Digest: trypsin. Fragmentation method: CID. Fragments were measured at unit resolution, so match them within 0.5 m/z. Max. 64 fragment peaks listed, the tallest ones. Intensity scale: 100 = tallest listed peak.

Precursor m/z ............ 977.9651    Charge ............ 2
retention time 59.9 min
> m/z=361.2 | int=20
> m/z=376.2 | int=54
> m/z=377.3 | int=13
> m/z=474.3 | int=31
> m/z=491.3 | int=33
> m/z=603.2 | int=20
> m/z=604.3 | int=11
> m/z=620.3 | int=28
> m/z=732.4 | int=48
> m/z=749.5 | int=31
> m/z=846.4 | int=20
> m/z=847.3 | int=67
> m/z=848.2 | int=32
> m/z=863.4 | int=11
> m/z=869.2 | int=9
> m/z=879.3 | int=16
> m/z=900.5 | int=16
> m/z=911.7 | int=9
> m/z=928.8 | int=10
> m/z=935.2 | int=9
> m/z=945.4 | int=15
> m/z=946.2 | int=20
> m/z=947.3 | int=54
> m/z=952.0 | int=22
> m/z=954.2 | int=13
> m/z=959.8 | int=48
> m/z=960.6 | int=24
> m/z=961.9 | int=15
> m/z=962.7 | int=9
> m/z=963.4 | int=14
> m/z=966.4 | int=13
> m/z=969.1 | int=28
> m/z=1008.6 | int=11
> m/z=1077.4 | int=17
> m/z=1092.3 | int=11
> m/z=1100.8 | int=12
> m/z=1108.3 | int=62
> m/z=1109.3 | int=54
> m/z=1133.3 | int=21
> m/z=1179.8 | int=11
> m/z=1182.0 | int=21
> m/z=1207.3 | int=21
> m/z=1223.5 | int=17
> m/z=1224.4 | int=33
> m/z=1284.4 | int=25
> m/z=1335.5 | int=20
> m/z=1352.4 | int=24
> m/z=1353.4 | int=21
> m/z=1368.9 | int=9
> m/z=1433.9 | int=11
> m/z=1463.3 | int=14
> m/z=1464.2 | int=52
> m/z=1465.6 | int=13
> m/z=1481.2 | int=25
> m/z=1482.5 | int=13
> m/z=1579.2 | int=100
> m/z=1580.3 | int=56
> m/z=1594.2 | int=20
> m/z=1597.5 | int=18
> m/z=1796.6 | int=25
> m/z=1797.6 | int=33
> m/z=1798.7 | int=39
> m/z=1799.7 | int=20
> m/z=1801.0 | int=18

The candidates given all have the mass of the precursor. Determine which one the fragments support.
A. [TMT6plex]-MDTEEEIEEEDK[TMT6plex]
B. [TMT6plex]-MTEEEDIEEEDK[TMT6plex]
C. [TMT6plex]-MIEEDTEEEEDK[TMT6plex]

Option C: [TMT6plex]-MIEEDTEEEEDK[TMT6plex]. Matched b and y ions per candidate: 9 for A, 9 for B and 17 for C.

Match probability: 99%
Peaks accounted for:
- 376.2: y1
- 491.3: y2
- 620.3: y3
- 749.5: y4
- 1108.3: y7
- 1223.5: y8
- 1352.4: y9
- 361.2: b1
- 474.3: b2
- 603.2: b3
- 732.4: b4
- 847.3: b5
- 1077.4: b7
- 1335.5: b9
- 969.1: prec-H2O^2
- 377.3: y1 13C
- 848.2: b5 13C
- 1109.3: y7 13C
- 1353.4: y9 13C